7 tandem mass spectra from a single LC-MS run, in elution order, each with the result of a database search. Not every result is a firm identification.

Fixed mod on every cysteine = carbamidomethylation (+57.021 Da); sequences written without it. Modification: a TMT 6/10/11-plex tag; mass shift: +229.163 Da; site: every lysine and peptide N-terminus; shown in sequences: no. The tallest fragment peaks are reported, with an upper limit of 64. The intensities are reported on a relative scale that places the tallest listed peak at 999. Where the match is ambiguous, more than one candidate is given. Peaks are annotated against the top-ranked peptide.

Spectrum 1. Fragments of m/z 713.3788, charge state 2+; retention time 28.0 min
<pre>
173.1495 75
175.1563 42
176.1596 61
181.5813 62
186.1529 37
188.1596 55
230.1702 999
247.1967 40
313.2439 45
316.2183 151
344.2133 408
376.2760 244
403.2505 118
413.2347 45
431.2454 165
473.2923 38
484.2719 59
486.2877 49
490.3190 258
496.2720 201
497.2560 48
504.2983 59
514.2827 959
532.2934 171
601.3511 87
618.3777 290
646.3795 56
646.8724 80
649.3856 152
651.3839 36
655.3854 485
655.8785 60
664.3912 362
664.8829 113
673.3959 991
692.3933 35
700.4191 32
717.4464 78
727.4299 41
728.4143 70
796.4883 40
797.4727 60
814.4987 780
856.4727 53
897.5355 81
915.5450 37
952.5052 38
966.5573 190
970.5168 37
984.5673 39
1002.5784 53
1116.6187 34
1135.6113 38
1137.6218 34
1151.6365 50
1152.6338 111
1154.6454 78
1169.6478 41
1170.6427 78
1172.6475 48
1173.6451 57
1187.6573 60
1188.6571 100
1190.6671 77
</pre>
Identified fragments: 376.28 is y1, 490.32 is y2, 618.38 is y3, 717.45 is y4, 814.50 is y5, 344.21 is b1, 431.25 is b2, 473.29 is y2-NH3, 601.35 is y3-NH3, 700.42 is y4-NH3, 797.47 is y5-NH3, 897.54 is y6-H3PO4, 984.57 is y7-H3PO4, 413.23 is b2-H2O, 514.28 is b3-H3PO4, 952.51 is b7-H3PO4, 316.22 is a1, 403.25 is a2, 664.39 is p-H3PO4(2+), 230.17 is tag ion
Ranking: {"NST(+79.97)PVQNK": 0.95}
PTMs: phosphorylation on T3
Elemental formula: C52[13C]8H103N14[15N]2O21P
Organism: Plasmodium falciparum

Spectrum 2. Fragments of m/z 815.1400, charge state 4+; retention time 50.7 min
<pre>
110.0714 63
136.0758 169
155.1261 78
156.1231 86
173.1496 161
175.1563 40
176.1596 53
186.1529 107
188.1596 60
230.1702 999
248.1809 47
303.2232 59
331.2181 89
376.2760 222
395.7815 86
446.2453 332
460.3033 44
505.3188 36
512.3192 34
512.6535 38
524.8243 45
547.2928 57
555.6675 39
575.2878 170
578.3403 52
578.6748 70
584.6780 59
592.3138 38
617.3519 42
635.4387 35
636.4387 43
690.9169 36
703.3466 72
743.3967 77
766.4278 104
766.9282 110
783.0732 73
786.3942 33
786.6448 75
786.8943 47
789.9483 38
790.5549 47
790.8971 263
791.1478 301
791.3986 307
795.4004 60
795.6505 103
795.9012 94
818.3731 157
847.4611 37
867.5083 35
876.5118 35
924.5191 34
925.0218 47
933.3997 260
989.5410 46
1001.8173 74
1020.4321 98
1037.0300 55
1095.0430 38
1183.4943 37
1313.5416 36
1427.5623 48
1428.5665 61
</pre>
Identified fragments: 376.28 is y1, 790.55 is y3, 395.78 is y3(2+), 460.30 is y4(2+), 524.82 is y5(2+), 512.32 is y7(3+), 331.22 is b1, 446.25 is b2, 575.29 is b3, 703.35 is b4, 818.37 is b5, 933.40 is b6, 1020.43 is b7, 1183.49 is b8, 1427.56 is b10, 924.52 is y10-H3PO4(2+), 303.22 is a1, 547.29 is a3, 136.08 is imm(Y), 230.17 is tag ion, 512.65 is y7(3+) M+1, 925.02 is y10-H3PO4(2+) M+1, 1428.57 is b10 M+1
Ranking: {"TDEQDDSYEDS(+79.97)EKEEEGKK": 0.99}
PTMs: phosphorylation on S11
Elemental formula: C122[13C]16H218N27[15N]4O56P
Organism: Plasmodium falciparum

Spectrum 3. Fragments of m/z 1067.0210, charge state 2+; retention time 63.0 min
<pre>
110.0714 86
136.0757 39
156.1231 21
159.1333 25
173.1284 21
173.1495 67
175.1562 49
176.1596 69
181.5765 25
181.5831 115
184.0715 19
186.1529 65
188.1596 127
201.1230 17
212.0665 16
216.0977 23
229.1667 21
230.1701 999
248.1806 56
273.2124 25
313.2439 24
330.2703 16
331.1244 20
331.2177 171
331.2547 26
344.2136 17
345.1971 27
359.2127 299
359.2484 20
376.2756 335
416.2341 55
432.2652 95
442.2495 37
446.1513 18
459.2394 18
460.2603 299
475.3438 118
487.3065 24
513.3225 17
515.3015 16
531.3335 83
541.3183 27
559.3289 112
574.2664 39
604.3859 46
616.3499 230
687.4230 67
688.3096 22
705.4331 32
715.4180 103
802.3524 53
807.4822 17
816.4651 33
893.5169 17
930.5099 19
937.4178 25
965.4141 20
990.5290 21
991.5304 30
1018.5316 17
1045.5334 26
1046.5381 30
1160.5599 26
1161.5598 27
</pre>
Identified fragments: 376.28 is y1, 475.34 is y2, 604.39 is y3, 705.43 is y4, 359.21 is b1, 460.26 is b2, 559.33 is b3, 616.35 is b4, 715.42 is b5, 816.47 is b6, 930.51 is b7, 1045.53 is b8, 1160.56 is b9, 359.25 is y1-NH3, 687.42 is y4-H2O, 990.53 is y7-H3PO4, 442.25 is b2-H2O, 541.32 is b3-H2O, 331.22 is a1, 432.27 is a2, 531.33 is a3, 173.13 is internal TV-CO, 201.12 is internal TV, 216.10 is internal TN, 331.12 is internal TND, 446.15 is internal TNDD, 230.17 is tag ion, 1046.54 is b8 M+1, 1161.56 is b9 M+1
Ranking: {"ETVGVTNDDS(+79.97)TTEVK": 0.60, "ETVGVTNDDST(+79.97)TEVK": 0.30, "ETVGVTNDDSTT(+79.97)EVK": 0.10}
The doubt is over which residue is modified.
Organism: Plasmodium falciparum

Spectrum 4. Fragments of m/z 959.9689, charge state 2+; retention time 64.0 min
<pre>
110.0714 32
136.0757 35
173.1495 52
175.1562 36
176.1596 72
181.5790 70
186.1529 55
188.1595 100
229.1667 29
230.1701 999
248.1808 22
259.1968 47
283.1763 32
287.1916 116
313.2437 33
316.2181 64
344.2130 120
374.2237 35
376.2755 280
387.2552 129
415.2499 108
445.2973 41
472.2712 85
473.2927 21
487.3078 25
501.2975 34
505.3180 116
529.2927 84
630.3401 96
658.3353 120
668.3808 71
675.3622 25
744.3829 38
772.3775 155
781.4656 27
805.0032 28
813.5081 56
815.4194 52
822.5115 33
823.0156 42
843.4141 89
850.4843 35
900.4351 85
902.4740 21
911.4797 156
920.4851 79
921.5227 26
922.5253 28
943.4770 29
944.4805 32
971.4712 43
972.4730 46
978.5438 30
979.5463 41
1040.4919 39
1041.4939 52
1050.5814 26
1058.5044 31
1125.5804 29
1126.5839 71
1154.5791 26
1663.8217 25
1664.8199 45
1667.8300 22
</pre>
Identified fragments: 376.28 is y1, 505.32 is y2, 668.38 is y3, 781.47 is y4, 287.19 is b1, 344.21 is b2, 415.25 is b3, 472.27 is b4, 529.29 is b5, 658.34 is b6, 772.38 is b7, 843.41 is b8, 900.44 is b9, 971.47 is b10, 487.31 is y2-H2O, 850.48 is y5-H3PO4, 921.52 is y6-H3PO4, 978.54 is y7-H3PO4, 1058.50 is y7-H2O, 1040.49 is b11-H3PO4, 259.20 is a1, 316.22 is a2, 387.26 is a3, 501.30 is a5, 630.34 is a6, 744.38 is a7, 815.42 is a8, 943.48 is a10, 136.08 is imm(Y), 230.17 is tag ion, 922.53 is y6-H3PO4 M+1, 944.48 is a10 M+1, 972.47 is b10 M+1
Ranking: {"GGAGGENAGAS(+79.97)LYEK": 0.99}
PTMs: phosphorylation on S11
Elemental formula: C73[13C]8H130N19[15N]2O30P
Organism: Plasmodium falciparum

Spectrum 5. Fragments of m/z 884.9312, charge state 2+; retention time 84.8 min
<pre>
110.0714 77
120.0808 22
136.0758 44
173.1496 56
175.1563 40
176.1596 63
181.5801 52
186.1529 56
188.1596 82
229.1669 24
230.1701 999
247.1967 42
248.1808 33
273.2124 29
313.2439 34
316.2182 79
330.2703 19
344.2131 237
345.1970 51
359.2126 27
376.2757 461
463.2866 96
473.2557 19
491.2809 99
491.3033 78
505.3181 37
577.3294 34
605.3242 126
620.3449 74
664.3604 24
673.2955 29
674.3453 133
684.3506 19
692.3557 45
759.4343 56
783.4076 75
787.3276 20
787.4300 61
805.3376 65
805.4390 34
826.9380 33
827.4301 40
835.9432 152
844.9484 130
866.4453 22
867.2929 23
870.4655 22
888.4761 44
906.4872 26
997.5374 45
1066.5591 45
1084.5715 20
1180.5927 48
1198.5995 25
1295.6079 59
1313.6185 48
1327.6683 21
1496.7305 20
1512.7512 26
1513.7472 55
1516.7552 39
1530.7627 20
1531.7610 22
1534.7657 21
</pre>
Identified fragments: 376.28 is y1, 491.30 is y2, 620.34 is y3, 783.41 is y4, 344.21 is b1, 491.28 is b2, 605.32 is b3, 692.36 is b4, 805.44 is b5, 866.45 is y5-H3PO4, 1066.56 is y7-H3PO4, 1327.67 is y9-H3PO4, 674.35 is b4-H2O, 787.43 is b5-H2O, 888.48 is b6-H3PO4, 1180.59 is b8-H3PO4, 1295.61 is b9-H3PO4, 316.22 is a1, 463.29 is a2, 577.33 is a3, 664.36 is a4, 835.94 is p-H3PO4(2+), 120.08 is imm(F), 136.08 is imm(Y), 230.17 is tag ion
Ranking: {"NFNSLT(+79.97)YEDK": 0.90, "NFNS(+79.97)LTYEDK": 0.10}
The doubt is over which residue is modified.
PTMs: phosphorylation on T6
Elemental formula: C70[13C]8H120N15[15N]2O27P
Organism: Plasmodium falciparum

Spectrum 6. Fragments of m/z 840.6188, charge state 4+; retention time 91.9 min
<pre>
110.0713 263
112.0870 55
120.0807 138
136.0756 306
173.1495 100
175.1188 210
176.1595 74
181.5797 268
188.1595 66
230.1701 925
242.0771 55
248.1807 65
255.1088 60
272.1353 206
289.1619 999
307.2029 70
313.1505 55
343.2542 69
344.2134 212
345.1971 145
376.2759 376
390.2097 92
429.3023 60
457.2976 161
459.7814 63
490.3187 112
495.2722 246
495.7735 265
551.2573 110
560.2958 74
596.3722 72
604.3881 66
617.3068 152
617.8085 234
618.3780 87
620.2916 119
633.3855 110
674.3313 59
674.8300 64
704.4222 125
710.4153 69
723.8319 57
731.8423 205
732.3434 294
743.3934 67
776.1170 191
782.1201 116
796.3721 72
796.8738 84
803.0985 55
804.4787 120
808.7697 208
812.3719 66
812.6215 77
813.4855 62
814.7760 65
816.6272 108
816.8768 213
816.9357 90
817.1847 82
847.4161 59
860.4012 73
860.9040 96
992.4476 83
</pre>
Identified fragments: 175.12 is y1, 289.16 is y2, 551.26 is y4, 344.21 is b1, 457.30 is b2, 307.20 is b3(2+), 495.27 is b6(2+), 617.31 is b8(2+), 674.33 is b9(2+), 731.84 is b10(2+), 272.14 is y2-NH3, 596.37 is b3-NH3, 710.42 is b4-NH3, 429.30 is a2, 112.09 is imm(R-NH3), 120.08 is imm(F), 136.08 is imm(Y), 230.17 is tag ion, 495.77 is b6(2+) M+1, 674.83 is b9(2+) M+1, 732.34 is b10(2+) M+1
Ranking: {"NIRNFDEDNDQQY(+79.97)NVSFERDFDNR": 0.55, "NIRNFDEDNDQQYNVS(+79.97)FERDFDNR": 0.35}
The doubt is over which residue is modified.
Organism: Plasmodium falciparum

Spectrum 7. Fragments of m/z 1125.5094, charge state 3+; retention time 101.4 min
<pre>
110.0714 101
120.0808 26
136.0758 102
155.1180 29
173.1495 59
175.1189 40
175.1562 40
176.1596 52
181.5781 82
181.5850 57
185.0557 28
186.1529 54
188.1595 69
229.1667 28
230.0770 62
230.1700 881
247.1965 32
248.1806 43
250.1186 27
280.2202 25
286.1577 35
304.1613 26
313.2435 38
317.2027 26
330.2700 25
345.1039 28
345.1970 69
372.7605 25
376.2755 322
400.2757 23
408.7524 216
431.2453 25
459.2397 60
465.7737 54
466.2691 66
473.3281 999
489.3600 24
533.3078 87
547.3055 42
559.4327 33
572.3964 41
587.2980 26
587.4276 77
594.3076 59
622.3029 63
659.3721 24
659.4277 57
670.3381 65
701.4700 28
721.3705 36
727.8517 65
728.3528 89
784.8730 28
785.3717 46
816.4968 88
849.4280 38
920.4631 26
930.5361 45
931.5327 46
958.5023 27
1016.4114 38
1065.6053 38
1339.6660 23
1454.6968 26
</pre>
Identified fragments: 376.28 is y1, 473.33 is y2, 572.40 is y3, 659.43 is y4, 587.43 is b1, 701.47 is b2, 816.50 is b3, 408.75 is b3(2+), 930.54 is b4, 465.77 is b4(2+), 547.31 is b5(2+), 1339.67 is b7, 670.34 is b7(2+), 1454.70 is b8, 727.85 is b8(2+), 784.87 is b9(2+), 559.43 is a1, 230.08 is internal ND, 345.10 is internal DDN, 136.08 is imm(Y), 230.17 is tag ion, 728.35 is b8(2+) M+1, 785.37 is b9(2+) M+1, 931.53 is b4 M+1
Ranking: {"KNDNYMDDNMS(+79.97)IDDNDNYSVPK": 0.50, "KNDNYMDDNMSIDDNDNY(+79.97)SVPK": 0.45}
The doubt is over which residue is modified.
Organism: Plasmodium falciparum

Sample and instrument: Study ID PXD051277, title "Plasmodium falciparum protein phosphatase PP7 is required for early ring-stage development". The material is from Plasmodium falciparum 3D7. Sample conditions: strain: 3D7 DiCre PP7-HA:loxP; material: schizonts (saponin-lysed parasite pellet); medium: RPMI 1640 with Albumax II in human erythrocytes; extract: SMOAC phosphopeptide enrichment, basic reversed-phase fractionation; tmt channels: vehicle (DMSO) vs rapamycin-induced PP7 disruption, 5 each; fraction: fraction 4. enzyme=trypsin. The measurements used Orbitrap Eclipse as the mass spectrometer and HCD for fragmentation.